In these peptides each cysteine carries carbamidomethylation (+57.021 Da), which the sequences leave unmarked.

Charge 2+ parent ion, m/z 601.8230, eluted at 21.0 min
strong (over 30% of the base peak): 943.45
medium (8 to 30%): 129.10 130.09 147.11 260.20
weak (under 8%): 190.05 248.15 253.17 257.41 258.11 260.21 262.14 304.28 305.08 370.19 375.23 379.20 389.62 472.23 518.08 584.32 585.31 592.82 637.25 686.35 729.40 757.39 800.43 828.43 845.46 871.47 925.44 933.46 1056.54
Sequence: LRGEETAADIK (0.99)
Molecular formula: C50H87N15O19
Precursor mass error: +1.0 ppm
Source protein: Ankyrin-1-like isoform X1 (LOC113497879, A0A7E5VYS0)
Organism: Trichoplusia ni
Order taken from the database: L1-R2, G3-E5
Annotated peaks:
147.11  y1 +K
260.20  y2 +I
375.23  y3 +D
933.46  y9
585.31  b5
686.35  b6 +T
757.39  b7 +A
379.20  b7^2+
828.43  b8 +A
943.45  b9 +D
472.23  b9^2+
1056.54  b10 +I
129.10  y1-H2O
130.09  y1-NH3
253.17  b2-NH3
370.19  b7-H2O^2+
925.44  b9-H2O
729.40  a7
800.43  a8
592.82  parent-H2O^2+
258.11  internal-AAD

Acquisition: Sample origin: Trichoplusia ni. Conditions of this sample: strain: High Five cells; material: purified recombinant human UBR4/KCMF1/CALM1 complex with copurified insect proteins; extract: HisTrap affinity and size-exclusion purification. Digestion of the proteins employed trypsin. MS/MS on Orbitrap Exploris 480, fragmentation by HCD.